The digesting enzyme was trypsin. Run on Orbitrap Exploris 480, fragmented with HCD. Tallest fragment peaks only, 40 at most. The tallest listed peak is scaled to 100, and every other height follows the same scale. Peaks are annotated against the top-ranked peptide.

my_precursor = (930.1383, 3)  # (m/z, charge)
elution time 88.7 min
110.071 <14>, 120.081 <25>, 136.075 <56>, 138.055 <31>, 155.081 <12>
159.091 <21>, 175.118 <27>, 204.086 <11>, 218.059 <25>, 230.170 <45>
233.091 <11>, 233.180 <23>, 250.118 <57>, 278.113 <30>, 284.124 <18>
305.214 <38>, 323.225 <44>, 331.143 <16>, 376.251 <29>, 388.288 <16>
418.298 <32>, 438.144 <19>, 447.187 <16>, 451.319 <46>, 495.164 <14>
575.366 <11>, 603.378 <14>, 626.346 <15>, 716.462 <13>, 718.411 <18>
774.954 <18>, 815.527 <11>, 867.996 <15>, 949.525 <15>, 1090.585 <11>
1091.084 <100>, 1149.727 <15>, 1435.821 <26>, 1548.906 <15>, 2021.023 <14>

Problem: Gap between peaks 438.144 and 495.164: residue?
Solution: Between the peaks lies a gap of 57.020, matching glycine (G), for which the residue mass is 57.021.

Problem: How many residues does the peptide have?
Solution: 21 residues in total.

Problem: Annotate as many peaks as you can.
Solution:
m/z 1091.08: y16²⁺
m/z 250.12: a2
m/z 136.08: immonium Y
m/z 305.21: tag ion
m/z 278.11: b2
m/z 175.12: y1
m/z 1435.82: y10
m/z 218.06: internal-C(+57.02)G
m/z 159.09: immonium W
m/z 438.14: b3
m/z 284.12: internal-PGE
m/z 718.41: y10²⁺
m/z 774.95: y11²⁺
m/z 447.19: internal-PGEY
m/z 331.14: internal-C(+57.02)GL
m/z 1149.73: y7
m/z 868.00: y12²⁺
m/z 949.53: y13²⁺
m/z 1548.91: y11
m/z 495.16: b4
m/z 155.08: internal-PG
m/z 575.37: y7²⁺

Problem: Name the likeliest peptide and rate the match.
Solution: NYC(+57.02)GLPGEYWLGNDK(+304.21)ISQLTR
Confidence: 99%

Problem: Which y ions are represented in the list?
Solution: y1, y7, y10, y11, y12, y13 and y16.

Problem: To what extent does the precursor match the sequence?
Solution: The calculated m/z equals 930.1398; accordingly, the error equals -1.6 ppm.